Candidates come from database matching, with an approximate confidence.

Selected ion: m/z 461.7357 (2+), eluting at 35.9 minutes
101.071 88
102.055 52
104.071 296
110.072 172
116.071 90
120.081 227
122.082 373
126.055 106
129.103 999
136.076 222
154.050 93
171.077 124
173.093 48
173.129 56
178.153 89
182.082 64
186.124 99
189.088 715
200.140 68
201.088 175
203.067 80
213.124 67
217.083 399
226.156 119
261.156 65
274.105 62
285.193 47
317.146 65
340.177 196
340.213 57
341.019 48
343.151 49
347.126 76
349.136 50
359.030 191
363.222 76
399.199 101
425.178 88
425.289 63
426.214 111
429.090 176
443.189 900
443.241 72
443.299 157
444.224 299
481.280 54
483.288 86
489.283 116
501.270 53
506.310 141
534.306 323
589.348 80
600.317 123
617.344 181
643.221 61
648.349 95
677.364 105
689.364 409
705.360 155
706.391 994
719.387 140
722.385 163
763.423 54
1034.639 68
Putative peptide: SEGKVGFQA
Confidence: highly likely, 95%
Competing matches: none
Modifications: none | Formula: C40H63N11O14 | Cleavages seen: 4 of 8 | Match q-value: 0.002 | From protein: ATP-binding cassette sub-family C member 4 (ABCC4, O15439) | Protein positions: 692-700 | Measured neutral mass: 921.457 Da
Annotation:
* 706.391 = y7
* 189.088 = a2
* 689.364 = y7-17
* 217.083 = b2
* 120.081 = immonium F
* 201.088 = y2-17
* 705.360 = b7
* 677.364 = a7
* 101.071 = immonium Q
* 274.105 = b3
* 501.270 = b5
* 102.055 = immonium E
* 285.193 = GKV internal

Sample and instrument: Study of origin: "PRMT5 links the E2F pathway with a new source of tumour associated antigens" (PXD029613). Organism(s): Homo sapiens. HLA class I complexes immunoprecipitated with W6/32 antibody, eluted with acetic acid, peptides separated on ProSwift RP-1S into two pooled fractions (even/odd), label-free, Orbitrap Fusion Lumos. Recorded for this sample: strain: HCT116; material: colon cancer cells. The peptides went into the measurement without being digested by a protease. Mass spectrometer used: Orbitrap Fusion Lumos.